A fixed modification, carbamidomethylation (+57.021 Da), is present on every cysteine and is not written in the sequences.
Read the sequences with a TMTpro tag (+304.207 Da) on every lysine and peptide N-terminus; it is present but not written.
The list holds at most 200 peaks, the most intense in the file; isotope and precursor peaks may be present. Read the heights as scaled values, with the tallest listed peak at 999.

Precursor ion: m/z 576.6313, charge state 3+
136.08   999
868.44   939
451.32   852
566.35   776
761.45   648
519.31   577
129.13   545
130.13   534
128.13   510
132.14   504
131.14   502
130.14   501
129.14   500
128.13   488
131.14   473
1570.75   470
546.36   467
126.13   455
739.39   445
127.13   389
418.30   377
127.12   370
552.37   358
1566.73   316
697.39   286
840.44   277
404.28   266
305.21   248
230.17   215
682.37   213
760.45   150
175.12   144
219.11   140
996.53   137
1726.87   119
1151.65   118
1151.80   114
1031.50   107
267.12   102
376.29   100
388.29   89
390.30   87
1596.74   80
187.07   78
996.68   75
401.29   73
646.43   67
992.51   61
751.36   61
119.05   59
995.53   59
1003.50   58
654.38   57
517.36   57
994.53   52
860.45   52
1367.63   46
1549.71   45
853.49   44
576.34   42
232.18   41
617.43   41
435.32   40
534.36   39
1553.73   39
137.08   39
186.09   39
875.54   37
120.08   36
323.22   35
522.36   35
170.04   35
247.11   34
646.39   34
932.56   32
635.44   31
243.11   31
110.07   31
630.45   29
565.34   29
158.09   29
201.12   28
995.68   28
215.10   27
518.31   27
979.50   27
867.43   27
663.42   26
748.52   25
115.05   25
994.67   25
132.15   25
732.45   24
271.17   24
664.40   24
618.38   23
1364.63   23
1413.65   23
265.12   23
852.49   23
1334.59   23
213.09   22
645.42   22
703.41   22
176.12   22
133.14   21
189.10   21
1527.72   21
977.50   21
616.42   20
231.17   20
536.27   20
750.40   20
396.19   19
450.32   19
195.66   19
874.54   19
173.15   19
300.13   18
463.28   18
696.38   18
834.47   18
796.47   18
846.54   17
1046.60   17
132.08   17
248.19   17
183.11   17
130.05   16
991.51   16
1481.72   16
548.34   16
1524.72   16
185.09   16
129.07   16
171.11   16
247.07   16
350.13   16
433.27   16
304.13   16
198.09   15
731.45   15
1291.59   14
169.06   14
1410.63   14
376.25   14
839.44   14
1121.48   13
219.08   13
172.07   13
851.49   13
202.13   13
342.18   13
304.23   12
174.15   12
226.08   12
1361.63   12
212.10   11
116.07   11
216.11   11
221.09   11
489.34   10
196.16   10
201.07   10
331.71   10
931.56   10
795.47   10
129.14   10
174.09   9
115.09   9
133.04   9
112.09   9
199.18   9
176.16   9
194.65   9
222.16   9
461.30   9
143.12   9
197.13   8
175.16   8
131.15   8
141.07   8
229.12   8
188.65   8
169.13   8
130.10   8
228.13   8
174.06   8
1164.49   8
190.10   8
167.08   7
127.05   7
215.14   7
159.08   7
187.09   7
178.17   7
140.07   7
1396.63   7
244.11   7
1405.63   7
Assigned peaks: 451.32 = y1 +K; 566.35 = y2 +D; 697.39 = y3 +M; 860.45 = y4 +Y; 404.28 = b1 +V; 519.31 = b2 +D; 682.37 = b3 +Y; 739.39 = b4 +G; 868.44 = b5 +E; 1031.50 = b6 +Y; 548.34 = y2-H2O; 376.29 = a1; 654.38 = a3; 840.44 = a5; 1003.50 = a6; 159.08 = internal GE-CO; 169.06 = internal GE-H2O; 187.07 = internal GE; 219.08 = internal MD-CO; 221.09 = internal YG; 247.07 = internal MD; 350.13 = internal YGE; 136.08 = Y immonium; 305.21 = tag ion; 126.13 = reporter; 127.12 = reporter; 127.13 = reporter; 128.13 = reporter; 128.13 = reporter; 129.13 = reporter; 129.14 = reporter; 129.14 = reporter; 130.13 = reporter; 130.14 = reporter; 131.14 = reporter; 131.14 = reporter; 131.15 = reporter; 132.14 = reporter; 132.15 = reporter; 133.14 = reporter; 137.08 = Y immonium 13C
Likeliest peptide: VDYGEYMDK (99%)
Mods: only the fixed ones | Calculated mass: 1726.8733 Da | Share of listed intensity explained: 63% | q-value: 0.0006 | Taxon: Mus musculus | Neutral mass: 1726.872 Da | Order not shown by the fragments: none

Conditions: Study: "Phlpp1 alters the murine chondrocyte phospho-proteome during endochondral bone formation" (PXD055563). Material from Mus musculus was analysed. Conditions of this sample: material: chondrocytes; extract: total protein (unenriched); fraction: 10. Protein cleavage by trypsin. Measurements were performed with Orbitrap Fusion Lumos as the instrument.